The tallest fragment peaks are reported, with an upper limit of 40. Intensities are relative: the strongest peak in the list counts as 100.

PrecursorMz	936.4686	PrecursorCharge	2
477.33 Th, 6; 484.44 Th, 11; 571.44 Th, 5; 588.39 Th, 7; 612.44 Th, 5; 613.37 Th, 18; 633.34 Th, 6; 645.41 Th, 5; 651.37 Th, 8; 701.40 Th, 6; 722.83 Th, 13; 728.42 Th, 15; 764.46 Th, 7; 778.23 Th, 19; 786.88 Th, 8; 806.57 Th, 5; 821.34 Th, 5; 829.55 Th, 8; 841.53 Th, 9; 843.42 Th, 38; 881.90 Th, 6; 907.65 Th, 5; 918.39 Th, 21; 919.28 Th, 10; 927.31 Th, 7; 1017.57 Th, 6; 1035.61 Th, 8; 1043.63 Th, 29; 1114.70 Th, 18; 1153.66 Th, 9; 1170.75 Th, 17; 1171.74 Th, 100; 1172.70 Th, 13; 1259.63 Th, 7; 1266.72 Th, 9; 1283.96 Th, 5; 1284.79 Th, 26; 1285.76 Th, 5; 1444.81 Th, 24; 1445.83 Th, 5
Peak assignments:
y3 +YR(+10)K(+8) 484.44
y4 +E 613.37
y5 +D 728.42
y6 +L 841.53
y8 +TT 1043.63
y9 +A 1114.70
y10 +G 1171.74
y11 +I 1284.79
y12 +C(cam) 1444.81
y12²⁺ 722.83
y13²⁺ +Q 786.88
y14²⁺ +L 843.42
b5 588.39
b6 +I 701.40
b8 +GA 829.55
b12 1259.63
y10-H2O 1153.66
y11-H2O 1266.72
b5-NH3 571.44
y10+i 1172.70
y11+i 1285.76
y12+i 1445.83
Best candidate: GELQC(cam)IGATTLDEYR(+10)K(+8) [0.99]
Formula: C66[13C]12H128N16[15N]6O28S
Theoretical neutral mass: 1870.9214 Da
Share of listed intensity explained: 72%
Protein's organism: Staphylococcus aureus

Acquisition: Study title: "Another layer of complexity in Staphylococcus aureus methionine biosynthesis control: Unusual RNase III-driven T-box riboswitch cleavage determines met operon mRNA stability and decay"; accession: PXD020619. The specimen is from Staphylococcus aureus subsp. aureus str. Newman. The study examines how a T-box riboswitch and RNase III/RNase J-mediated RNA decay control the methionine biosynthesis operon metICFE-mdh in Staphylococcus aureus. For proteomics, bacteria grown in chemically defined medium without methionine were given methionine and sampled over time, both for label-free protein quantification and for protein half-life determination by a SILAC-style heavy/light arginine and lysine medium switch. Sample details: strain: Newman; material: cells; medium: chemically defined medium without methionine; treatment: methionine addition after methionine deprivation; dose: 10 mM methionine. The enzyme used for digestion was trypsin. Low-resolution MS/MS; allow 0.5 m/z on fragment masses.